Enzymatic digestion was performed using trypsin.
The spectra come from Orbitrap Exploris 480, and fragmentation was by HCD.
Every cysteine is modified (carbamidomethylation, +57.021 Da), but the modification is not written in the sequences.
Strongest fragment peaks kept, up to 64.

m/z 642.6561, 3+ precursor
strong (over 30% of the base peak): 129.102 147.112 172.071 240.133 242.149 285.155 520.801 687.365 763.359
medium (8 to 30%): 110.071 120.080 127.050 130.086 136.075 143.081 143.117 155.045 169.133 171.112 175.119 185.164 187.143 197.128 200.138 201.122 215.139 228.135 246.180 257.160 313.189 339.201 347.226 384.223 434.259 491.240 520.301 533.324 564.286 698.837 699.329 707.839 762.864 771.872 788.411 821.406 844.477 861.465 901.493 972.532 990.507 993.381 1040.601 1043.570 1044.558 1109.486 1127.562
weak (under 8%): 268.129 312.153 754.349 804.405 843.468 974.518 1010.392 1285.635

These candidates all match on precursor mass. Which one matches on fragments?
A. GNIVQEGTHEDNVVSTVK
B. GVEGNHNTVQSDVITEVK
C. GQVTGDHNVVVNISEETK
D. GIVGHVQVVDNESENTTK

Candidate A.

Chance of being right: 99%
Labelled peaks:
* 110.071 = imm H
* 129.102 = y1-H2O
* 130.086 = y1-NH3
* 147.112 = y1
* 155.045 = b2-NH3
* 172.071 = b2
* 200.138 = int. NI-CO
* 201.122 = int. TV
* 228.135 = int. NI
* 246.180 = y2
* 257.160 = a3
* 268.129 = b3-NH3
* 285.155 = b3
* 347.226 = y3
* 384.223 = b4
* 434.259 = y4
* 533.324 = y5
* 564.286 = y10++
* 698.837 = y13-H2O++
* 699.329 = y13-NH3++
* 707.839 = y13++
* 762.864 = y14-H2O++
* 763.359 = y14-NH3++
* 771.872 = y14++
* 821.406 = y15++
* 861.465 = y8
* 990.507 = y9
* 1127.562 = y10
* 1285.635 = y12